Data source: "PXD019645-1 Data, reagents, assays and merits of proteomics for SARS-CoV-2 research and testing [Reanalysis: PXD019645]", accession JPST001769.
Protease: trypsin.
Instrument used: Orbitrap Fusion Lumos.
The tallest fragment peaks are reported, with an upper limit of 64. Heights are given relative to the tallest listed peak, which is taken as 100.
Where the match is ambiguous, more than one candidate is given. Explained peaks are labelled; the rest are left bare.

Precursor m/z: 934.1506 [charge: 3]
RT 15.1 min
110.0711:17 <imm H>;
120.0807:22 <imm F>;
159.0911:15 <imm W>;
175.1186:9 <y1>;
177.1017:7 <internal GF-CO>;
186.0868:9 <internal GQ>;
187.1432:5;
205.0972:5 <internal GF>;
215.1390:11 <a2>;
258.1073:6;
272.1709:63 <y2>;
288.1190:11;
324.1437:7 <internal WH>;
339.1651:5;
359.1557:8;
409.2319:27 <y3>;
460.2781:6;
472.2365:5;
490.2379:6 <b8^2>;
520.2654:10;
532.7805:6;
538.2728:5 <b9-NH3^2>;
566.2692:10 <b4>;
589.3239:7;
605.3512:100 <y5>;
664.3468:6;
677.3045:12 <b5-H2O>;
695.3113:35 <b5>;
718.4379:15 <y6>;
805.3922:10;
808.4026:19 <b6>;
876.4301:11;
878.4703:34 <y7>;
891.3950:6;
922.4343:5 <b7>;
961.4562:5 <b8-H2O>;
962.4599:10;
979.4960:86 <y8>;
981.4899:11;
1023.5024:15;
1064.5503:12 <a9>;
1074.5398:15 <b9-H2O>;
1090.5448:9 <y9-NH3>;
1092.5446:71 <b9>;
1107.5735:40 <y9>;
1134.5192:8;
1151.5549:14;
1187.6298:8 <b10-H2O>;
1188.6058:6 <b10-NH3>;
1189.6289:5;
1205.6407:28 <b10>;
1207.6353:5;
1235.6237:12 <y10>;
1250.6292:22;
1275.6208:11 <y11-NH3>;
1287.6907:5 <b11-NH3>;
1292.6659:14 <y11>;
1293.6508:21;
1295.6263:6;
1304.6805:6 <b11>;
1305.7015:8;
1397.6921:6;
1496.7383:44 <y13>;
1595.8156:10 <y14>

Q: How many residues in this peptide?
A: 24 residues long.

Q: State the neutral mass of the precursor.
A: 2799.430 Da. Working: subtract the proton mass 1.00728 from the m/z, then multiply by 3.

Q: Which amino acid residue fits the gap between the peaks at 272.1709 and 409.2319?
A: The interval measures 137.0610 and matches histidine (H), residue mass 137.0589.

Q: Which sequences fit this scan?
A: ELWHEINGLLVGFGQQTC(cam)LPVHPR [very high, 99%]

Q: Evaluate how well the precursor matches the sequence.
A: That is an error of +0.7 ppm, since the calculated m/z is 934.1499.

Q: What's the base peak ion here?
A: That peak, m/z 605.3512, is y5: the last 5 residues (PVHPR), charge 1+.